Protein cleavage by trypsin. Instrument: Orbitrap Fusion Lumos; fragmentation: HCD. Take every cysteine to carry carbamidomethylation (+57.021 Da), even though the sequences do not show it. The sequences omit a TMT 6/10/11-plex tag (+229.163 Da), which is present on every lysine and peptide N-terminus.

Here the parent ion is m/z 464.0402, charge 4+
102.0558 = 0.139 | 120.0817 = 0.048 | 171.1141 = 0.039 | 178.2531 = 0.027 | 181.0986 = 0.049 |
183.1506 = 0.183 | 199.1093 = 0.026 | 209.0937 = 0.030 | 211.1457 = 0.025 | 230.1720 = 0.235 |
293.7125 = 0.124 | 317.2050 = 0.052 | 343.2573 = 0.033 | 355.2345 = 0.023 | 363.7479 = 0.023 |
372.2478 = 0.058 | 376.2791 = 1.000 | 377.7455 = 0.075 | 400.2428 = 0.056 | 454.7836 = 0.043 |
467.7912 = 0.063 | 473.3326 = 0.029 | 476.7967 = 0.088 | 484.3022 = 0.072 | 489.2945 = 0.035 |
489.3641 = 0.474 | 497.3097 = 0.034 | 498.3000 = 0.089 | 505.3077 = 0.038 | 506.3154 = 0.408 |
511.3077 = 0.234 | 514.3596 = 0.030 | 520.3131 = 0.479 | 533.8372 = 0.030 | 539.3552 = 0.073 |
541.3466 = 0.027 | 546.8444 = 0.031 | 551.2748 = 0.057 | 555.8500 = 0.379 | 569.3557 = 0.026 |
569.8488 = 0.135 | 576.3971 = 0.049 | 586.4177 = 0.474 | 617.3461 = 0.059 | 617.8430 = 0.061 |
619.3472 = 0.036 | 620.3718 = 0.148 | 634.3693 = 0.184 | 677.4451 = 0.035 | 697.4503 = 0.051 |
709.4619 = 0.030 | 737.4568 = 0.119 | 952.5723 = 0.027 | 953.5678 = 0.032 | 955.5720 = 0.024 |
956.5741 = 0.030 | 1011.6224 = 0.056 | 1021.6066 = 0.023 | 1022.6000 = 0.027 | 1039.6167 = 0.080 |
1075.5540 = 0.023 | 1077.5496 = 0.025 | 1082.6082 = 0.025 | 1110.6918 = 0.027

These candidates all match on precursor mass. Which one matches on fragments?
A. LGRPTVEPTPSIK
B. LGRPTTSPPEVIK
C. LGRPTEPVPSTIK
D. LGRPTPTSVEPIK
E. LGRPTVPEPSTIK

Option D: LGRPTPTSVEPIK. The number of matched b and y ions is 5 for A, 6 for B, 5 for C, 11 for D and 5 for E.

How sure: 0.99
Annotation: 376.2791 y1, 520.3131 b8^2, 489.3641 y2, 586.4177 y3, 230.1720 whole tag, 511.3077 b8-H2O^2, 634.3693 b10^2, 183.1506 internal-PI-CO, 102.0558 E immonium, 569.8488 b9^2, 293.7125 y3^2, 737.4568 b5-NH3, 476.7967 b7^2, 1039.6167 b8, 377.7455 b5^2, 539.3552 b3-NH3, 467.7912 b7-H2O^2, 1011.6224 a8, 697.4503 y4-H2O, 181.0986 internal-PT-H2O, 171.1141 internal-PT-CO, 343.2573 b1, 1022.6000 b8-NH3, 199.1093 internal-PT, 211.1457 internal-PI, 1021.6066 b8-H2O